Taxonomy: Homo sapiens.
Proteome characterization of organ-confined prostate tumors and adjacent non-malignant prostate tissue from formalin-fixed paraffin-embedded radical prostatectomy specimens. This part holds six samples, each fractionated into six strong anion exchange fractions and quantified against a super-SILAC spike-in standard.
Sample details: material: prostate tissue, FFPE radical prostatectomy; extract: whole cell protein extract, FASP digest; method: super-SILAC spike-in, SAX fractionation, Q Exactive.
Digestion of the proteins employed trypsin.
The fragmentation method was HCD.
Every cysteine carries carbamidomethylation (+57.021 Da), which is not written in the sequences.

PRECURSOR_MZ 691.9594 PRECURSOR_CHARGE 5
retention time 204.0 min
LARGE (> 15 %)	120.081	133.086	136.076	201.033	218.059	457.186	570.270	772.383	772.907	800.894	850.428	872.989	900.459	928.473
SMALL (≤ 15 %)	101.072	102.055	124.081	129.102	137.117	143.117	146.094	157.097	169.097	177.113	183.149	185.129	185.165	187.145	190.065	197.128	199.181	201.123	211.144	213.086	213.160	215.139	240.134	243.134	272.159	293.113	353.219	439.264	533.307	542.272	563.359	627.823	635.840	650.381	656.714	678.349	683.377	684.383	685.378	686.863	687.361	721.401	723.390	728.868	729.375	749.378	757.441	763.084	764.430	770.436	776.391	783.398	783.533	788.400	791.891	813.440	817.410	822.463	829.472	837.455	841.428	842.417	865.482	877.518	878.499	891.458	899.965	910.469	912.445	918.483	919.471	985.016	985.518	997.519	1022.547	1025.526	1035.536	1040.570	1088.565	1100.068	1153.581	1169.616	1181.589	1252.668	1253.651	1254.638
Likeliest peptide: GCPAALPLSNLYETLGVVGSTTTQLYTDRTEK [confident]
Calculated monoisotopic mass: 3454.7290 Da
Mass error: +9.1 ppm
Explained intensity: 65%
Bonds covered: 20 of 31
From protein: Transforming growth factor-beta-induced protein ig-h3 (TGFBI, Q15582)
Location: 96-127
Taxon: Homo sapiens
Order not shown by the fragments: G1-C2, P3-A5, P7-L11, T27-D28, R29-K32
Fragment ions: 101.07: imm(Q); 102.06: imm(E); 129.10: y1-H2O; 136.08: imm(Y); 157.10: int. GV; 169.10: int. PA; 183.15: int. LP-CO; 185.13: int. AL; 187.15: int. TL-CO; 190.07: a2; 197.13: int. TL-H2O; 201.12: int. LS; 211.14: int. LP; 215.14: int. TL; 218.06: b2; 240.13: int. PAA; 272.16: int. TLG; 293.11: int. YE; 353.22: int. PAAL; 457.19: b5; 533.31: y4; 542.27: a6; 563.36: int. PAALPL; 570.27: b6; 627.82: y10^2+; 678.35: y11^2+; 728.87: y12^2+; 729.38: y12^2+ isotope; 749.38: y6; 772.38: y13^2+; 791.89: y14-H2O^2+; 800.89: y14^2+; 841.43: y15-H2O^2+; 850.43: y15^2+; 891.46: y16-NH3^2+; 899.97: y16^2+; 900.46: y16^2+ isotope; 912.45: y7; 919.47: y17-H2O^2+; 928.47: y17^2+; 985.02: y18^2+; 985.52: y18^2+ isotope; 1025.53: y8; 1035.54: y19^2+; 1100.07: y20^2+; 1153.58: y9; 1181.59: y21^2+; 1254.64: y10